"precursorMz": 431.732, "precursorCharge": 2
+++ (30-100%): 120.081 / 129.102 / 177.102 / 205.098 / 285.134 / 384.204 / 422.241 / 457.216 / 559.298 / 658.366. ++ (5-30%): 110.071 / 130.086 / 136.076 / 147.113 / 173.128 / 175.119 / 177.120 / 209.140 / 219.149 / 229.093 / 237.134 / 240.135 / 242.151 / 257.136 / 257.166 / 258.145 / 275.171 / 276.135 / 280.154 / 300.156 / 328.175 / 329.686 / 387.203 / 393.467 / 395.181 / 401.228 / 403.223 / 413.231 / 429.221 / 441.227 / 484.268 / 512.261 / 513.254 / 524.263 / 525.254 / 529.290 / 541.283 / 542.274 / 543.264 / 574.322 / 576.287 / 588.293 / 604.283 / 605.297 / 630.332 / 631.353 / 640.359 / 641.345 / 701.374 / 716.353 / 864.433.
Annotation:
ion	m/z
y1	147.113
y2	275.171
y3	422.241
y4	559.298
y4++	280.154
y5	658.366
y5++	329.686
y6++	403.223
b2	205.098
b4	441.227
b5	588.293
b6	716.353
y1-H2O	129.102
y1-NH3	130.086
y2-NH3	258.145
y4-NH3	542.274
y5-NH3	641.345
a2	177.102
a4	413.231
int(VH-CO)	209.140
int(VH)	237.134
int(FQ)	276.135
int(HF)	285.134
int(FVH)	384.204
int(VHFQ)	512.261
imm H	110.071
imm F	120.081
Proposed peptide: GFVHFQK
Conf.: almost certain, 99%
Alternatives: none
PTMs: none
Monoisotopic mass: 861.4497 Da
Matched intensity: 68%
Species: Rattus norvegicus
Precursor neutral mass: 861.449 Da
Peptide ends: one end was not made by the enzyme

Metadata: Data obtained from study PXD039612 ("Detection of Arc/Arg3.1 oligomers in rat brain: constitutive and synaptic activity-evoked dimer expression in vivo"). The material is from Rattus norvegicus. Proteins were cut into peptides with trypsin. Mass spectrometer Orbitrap Exploris 480, fragmentation HCD.